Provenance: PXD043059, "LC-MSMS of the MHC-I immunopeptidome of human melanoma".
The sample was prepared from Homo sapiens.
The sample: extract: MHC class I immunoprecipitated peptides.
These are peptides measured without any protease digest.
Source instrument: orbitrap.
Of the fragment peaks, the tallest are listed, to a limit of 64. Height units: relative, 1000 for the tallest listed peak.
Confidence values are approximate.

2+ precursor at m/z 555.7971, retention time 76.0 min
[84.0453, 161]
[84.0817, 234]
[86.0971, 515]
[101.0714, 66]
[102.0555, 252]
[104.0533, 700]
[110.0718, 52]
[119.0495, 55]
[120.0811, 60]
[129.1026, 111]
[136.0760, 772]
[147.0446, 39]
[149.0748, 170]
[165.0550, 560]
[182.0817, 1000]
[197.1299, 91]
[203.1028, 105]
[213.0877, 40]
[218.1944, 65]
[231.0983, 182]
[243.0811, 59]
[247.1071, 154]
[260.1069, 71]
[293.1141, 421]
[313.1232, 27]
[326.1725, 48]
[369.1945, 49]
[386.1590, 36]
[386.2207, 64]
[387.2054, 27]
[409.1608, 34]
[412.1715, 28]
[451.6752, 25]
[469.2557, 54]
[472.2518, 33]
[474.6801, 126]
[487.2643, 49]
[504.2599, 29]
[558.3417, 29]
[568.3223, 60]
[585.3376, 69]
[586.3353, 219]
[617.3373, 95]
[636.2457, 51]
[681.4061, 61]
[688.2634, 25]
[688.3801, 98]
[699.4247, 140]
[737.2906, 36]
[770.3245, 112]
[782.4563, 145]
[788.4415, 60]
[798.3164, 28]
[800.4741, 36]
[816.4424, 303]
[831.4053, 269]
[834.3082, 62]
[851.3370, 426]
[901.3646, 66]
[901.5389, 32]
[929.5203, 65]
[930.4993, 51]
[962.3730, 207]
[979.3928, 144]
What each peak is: 84.0453 -> immonium E-H2O, 84.0817 -> immonium K-NH3, 86.0971 -> immonium L/I, 102.0555 -> immonium E, 136.0760 -> immonium Y, 182.0817 -> y1, 293.1141 -> y2-H2O, 369.1945 -> b3-NH3, 386.2207 -> b3, 387.2054 -> int WTV, 412.1715 -> y3, 469.2557 -> b4-H2O, 487.2643 -> b4, 558.3417 -> a5, 568.3223 -> b5-H2O, 586.3353 -> b5, 681.4061 -> b6-H2O, 699.4247 -> b6, 782.4563 -> b7-H2O, 800.4741 -> b7, 929.5203 -> b8
Putative peptide: KAWTVLTEY (confidence 99%)
Modified residues: none | Chemical formula: C53H79N11O15 | Error: +3.5 ppm | Intensity explained: 46% | Cleavages seen: 6 of 8 | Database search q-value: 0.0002 | Source protein: Bifunctional 3'-phosphoadenosine 5'-phosphosulfate synthase 1 (PAPSS1, O43252) | Protein positions: 609-617 | Organism: Homo sapiens